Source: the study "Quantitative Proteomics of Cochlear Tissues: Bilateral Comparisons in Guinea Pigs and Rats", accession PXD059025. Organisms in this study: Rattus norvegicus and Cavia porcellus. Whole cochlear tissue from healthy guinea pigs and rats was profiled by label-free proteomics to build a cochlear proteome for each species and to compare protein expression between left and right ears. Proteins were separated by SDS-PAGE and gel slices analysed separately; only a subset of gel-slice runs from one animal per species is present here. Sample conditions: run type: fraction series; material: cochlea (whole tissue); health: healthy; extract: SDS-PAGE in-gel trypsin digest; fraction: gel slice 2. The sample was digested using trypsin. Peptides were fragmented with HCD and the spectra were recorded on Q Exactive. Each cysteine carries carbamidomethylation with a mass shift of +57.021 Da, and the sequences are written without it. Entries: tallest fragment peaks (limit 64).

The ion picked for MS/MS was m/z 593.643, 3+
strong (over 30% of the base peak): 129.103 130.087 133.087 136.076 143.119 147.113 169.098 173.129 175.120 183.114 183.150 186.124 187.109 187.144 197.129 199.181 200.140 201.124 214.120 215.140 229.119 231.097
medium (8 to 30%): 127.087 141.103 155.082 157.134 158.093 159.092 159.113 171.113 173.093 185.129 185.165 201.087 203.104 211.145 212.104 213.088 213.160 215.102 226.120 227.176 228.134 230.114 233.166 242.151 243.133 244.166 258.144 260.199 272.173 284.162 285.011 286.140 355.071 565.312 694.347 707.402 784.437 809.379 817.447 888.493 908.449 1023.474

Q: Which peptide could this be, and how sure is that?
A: NVISLTQDVDEFRDK
Match confidence: 99%

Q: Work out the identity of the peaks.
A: y1-18 (129.10), y1-17 (130.09), y1 (147.11), a2 (186.12), b2 (214.12), y4 (565.31), y5 (694.35), y6 (809.38), y7 (908.45), y8 (1023.47)

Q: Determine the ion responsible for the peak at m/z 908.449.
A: m/z 908.449 is labelled y7, which refers to the last 7 residues (VDEFRDK), charge 1+.